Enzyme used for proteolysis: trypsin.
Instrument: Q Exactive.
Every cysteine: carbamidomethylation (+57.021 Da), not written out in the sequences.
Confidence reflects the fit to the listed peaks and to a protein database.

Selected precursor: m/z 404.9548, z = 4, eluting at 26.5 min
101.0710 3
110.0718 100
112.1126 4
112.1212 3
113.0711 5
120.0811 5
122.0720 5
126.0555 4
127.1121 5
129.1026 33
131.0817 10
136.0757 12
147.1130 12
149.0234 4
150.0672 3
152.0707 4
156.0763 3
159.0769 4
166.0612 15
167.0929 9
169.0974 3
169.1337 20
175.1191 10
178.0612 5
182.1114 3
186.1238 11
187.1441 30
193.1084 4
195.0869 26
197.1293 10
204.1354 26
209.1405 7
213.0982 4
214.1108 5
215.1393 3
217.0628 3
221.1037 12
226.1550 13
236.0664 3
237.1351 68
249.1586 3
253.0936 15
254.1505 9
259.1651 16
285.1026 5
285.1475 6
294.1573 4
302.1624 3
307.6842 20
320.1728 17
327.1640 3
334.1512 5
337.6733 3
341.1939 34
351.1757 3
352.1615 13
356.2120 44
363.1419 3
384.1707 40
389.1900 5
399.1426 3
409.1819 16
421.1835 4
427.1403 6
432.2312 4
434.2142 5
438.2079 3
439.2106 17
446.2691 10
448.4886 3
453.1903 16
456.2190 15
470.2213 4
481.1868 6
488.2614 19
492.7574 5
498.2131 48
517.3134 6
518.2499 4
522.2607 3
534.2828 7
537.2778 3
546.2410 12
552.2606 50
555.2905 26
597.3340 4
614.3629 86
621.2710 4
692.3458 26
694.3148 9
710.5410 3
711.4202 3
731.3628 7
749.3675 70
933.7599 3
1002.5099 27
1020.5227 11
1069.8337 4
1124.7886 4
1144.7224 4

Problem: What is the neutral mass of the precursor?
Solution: The neutral mass is 1615.790 Da, from (m/z − 1.00728) × 4.

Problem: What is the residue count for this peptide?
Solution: 15 residues.

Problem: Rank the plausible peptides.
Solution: VHM(ox)NVGTIGHVDHGK
How sure: firm

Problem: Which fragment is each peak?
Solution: 110.07 (Imm-H) | 129.10 (y1-H2O) | 131.08 (int GT-CO) | 147.11 (y1) | 159.08 (int GT) | 167.09 (int GH-CO) | 186.12 (y2-H2O) | 187.14 (int TI-CO) | 195.09 (int GH) | 197.13 (int TI-H2O) | 204.14 (y2) | 209.14 (a2) | 215.14 (int TI) | 237.14 (b2) | 253.09 (int DH) | 285.10 (int HM(ox)) | 294.16 (int GHV) | 320.17 (b3-CH4SO) | 337.67 (y6-H2O++) | 341.19 (y3) | 352.16 (int HVD) | 384.17 (b3) | 399.14 (int HM(ox)N) | 409.18 (int GHVD) | 434.21 (b4-CH4SO) | 438.21 (y4-H2O) | 456.22 (y4) | 470.22 (a4) | 481.19 (b4-NH3) | 498.21 (b4) | 537.28 (y5-H2O) | 555.29 (y5) | 692.35 (y6) | 731.36 (y7-H2O) | 749.37 (y7) | 1002.51 (y10-H2O) | 1020.52 (y10)

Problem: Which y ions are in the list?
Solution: y1, y2, y3, y4, y5, y6, y7 and y10.

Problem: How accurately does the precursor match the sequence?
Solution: The error is +0.7 ppm relative to the theoretical m/z of 404.9545.

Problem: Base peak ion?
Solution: At m/z 110.0718: Imm-H, corresponding to the immonium ion of histidine.